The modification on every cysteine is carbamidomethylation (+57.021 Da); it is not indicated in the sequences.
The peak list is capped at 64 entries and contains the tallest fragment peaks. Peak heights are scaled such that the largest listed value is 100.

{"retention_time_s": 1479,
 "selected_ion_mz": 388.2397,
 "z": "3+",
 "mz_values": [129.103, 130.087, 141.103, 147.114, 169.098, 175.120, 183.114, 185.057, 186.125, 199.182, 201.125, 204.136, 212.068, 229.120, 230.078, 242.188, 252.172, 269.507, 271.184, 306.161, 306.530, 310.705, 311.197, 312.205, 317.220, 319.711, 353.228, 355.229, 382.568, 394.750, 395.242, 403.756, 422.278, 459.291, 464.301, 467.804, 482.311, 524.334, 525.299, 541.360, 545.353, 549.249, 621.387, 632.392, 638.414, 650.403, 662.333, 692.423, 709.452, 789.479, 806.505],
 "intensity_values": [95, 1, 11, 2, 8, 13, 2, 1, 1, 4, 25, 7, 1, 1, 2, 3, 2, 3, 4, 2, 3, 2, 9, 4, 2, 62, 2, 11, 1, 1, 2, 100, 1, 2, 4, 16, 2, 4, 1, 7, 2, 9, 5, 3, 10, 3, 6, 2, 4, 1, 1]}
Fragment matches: y7 2+ = 403.756 | y5 2+ = 319.711 | a2 = 201.125 | y8 2+ = 467.804 | y1 = 175.120 | internal PA-CO = 141.103 | y6 2+ = 355.229 | y5 = 638.414 | y5-NH3 2+ = 311.197 | internal PA = 169.098 | y4 = 541.360 | y5-NH3 = 621.387 | y4-NH3 = 524.334 | y6 = 709.452 | internal PPLR = 464.301 | y8 3+ = 312.205 | y4 2+ = 271.184 | internal PAPPLR = 632.392 | y7 3+ = 269.507 | internal LK = 242.188 | y7-NH3 2+ = 395.242 | y6-NH3 = 692.423 | y8-NH3 2+ = 459.291 | y7 = 806.505 | b2 = 229.120 | y7-NH3 = 789.479 | precursor-NH3 3+ = 382.568
Leading candidate: DLKPAPPLRR [99%]
Mass error: -0.8 ppm
Share of listed intensity explained: 67%
Cleavages seen: 6 of 9
Precursor neutral mass: 1161.697 Da
Stretches of unproven order: D1-L2, P7-R9

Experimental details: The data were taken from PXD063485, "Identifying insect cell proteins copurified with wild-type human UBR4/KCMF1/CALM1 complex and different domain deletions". The sample under study is from Trichoplusia ni. Sample conditions: strain: High Five cells; material: purified recombinant human UBR4/KCMF1/CALM1 complex with copurified insect proteins; extract: HisTrap affinity and size-exclusion purification. Proteolysis was carried out with trypsin. Instrument used: Orbitrap Exploris 480. Fragmentation used: HCD.